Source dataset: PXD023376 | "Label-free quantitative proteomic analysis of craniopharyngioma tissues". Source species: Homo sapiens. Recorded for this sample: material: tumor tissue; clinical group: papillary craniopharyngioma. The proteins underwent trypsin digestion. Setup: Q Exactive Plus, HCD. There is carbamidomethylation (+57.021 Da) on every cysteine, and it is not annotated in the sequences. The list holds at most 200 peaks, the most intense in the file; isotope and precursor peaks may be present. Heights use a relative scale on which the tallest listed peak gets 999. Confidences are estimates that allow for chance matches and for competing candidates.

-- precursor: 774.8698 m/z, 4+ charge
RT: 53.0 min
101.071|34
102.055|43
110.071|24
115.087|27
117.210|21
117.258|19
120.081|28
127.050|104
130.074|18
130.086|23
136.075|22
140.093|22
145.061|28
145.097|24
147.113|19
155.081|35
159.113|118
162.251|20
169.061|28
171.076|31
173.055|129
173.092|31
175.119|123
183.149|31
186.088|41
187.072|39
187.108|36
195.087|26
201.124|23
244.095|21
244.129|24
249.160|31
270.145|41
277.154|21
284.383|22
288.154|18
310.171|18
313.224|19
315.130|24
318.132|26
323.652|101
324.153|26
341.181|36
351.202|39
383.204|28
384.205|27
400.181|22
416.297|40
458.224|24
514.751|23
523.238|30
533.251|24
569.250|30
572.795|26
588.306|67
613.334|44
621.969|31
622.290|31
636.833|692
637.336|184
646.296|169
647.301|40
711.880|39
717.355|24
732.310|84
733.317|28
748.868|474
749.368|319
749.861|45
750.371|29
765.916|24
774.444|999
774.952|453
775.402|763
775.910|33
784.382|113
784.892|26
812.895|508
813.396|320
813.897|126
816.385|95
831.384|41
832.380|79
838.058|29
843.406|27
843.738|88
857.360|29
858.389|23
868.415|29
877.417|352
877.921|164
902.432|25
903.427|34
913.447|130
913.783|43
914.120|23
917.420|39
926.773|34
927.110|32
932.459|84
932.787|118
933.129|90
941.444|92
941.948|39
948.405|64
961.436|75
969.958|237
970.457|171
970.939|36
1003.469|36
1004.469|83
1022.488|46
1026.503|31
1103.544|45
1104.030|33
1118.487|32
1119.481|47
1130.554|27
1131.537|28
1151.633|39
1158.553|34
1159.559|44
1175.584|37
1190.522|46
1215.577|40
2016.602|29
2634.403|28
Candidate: GDEGPIGHQGPIGQEGAP[+15.9949]GRP[+15.9949]GSPGLP[+15.9949]GMP[+15.9949]GR [tentative, 55%] or GDEGPIGHQGPIGQEGAP[+15.9949]GRP[+15.9949]GSPGLP[+15.9949]GM[+15.9949]PGR [speculative, 15%]
Localization is not certain.
Neutral mass: 3095.450 Da
Matched peaks (top candidate):
101.071 imm(Q)
102.055 imm(E)
110.071 imm(H)
145.061 a2+
155.081 GP internal
169.061 EG-H2O internal
171.076 P[+15.9949]G internal
173.055 b2+
175.119 y1+
186.088 QG internal
187.072 EG internal
195.087 GH internal
315.130 GQE internal
323.652 y6++
324.153 y6++ iso1
341.181 GLP[+15.9949]G internal
523.238 b11++
533.251 y5+
646.296 y6+
647.301 y6+ iso1
748.868 y15++
749.368 y15++ iso1
784.382 y16++
812.895 y17++
813.396 y17++ iso1
813.897 y17++ iso2
843.406 y26+++
868.415 y18-H2O++
877.417 y18++
877.921 y18++ iso1
913.447 y9+
932.459 y29+++
932.787 y29+++ iso1
933.129 y29+++ iso2
941.444 y19++
941.948 y19++ iso1
961.436 y20-NH3++
969.958 y20++
970.457 y20++ iso1
1026.503 y21++
1103.544 y23++
1130.554 a12+
1158.553 b12+
1159.559 b12+ iso1
1215.577 b13+